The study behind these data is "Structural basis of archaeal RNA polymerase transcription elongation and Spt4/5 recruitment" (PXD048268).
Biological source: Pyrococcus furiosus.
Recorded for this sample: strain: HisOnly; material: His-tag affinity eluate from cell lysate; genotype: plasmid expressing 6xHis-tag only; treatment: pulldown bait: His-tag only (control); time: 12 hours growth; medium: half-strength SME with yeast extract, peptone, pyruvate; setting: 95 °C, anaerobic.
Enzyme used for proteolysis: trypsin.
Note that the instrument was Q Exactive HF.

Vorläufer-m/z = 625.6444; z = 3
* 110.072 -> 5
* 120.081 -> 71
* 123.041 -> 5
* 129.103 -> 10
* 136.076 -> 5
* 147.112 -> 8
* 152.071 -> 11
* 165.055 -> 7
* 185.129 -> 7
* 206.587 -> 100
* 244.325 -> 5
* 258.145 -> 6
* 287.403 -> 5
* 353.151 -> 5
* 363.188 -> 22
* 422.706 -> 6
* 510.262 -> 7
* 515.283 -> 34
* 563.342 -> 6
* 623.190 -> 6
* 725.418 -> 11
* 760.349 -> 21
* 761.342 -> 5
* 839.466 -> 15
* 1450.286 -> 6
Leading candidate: KLESGPLNFESYFSEK [very likely]
PTMs: none; Chemical formula: C86H127N19O28; Theoretical neutral mass: 1873.9098 Da; Matched intensity: 54%; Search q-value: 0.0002; Order not fixed by the main ion series: K1-G5, P6-L7, F9-E10, S11-Y12, S14-E15
Annotated peaks: immonium F at 120.08; y1-H2O+ at 129.10; immonium Y at 136.08; y1+ at 147.11; b5++ at 258.15; y3+ at 363.19; y4+ at 510.26; b5+ at 515.28; b7+ at 725.42; y6+ at 760.35; b8+ at 839.47